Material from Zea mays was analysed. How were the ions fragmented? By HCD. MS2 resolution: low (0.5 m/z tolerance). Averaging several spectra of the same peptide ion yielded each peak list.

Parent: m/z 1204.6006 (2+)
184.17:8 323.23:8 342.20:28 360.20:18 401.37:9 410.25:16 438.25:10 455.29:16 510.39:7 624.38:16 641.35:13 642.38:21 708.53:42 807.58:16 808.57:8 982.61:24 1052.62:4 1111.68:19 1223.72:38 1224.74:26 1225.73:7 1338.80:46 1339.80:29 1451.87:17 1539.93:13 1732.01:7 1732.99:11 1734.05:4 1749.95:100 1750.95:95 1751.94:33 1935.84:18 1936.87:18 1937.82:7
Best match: SANSLGEPNSLDLESSVGYSLLR
How sure: 90%
PTMs: none | Chemical formula: C102H166N28O39
Assignments:
401.37: y_3
708.53: y_6
807.58: y_7
1223.72: y_11
1338.80: y_12
1451.87: y_13
1749.95: y_16
1935.84: y_18
360.20: b_4
1732.01: y_16-H2O
1732.99: y_16-NH3
342.20: b_4-H2O
455.29: b_5-H2O
641.35: b_7-H2O
642.38: b_7-NH3
1052.62: b_11-H2O
808.57: y_7 iso1
1224.74: y_11 iso1
1339.80: y_12 iso1
1734.05: y_16-NH3 iso1
1750.95: y_16 iso1
1936.87: y_18 iso1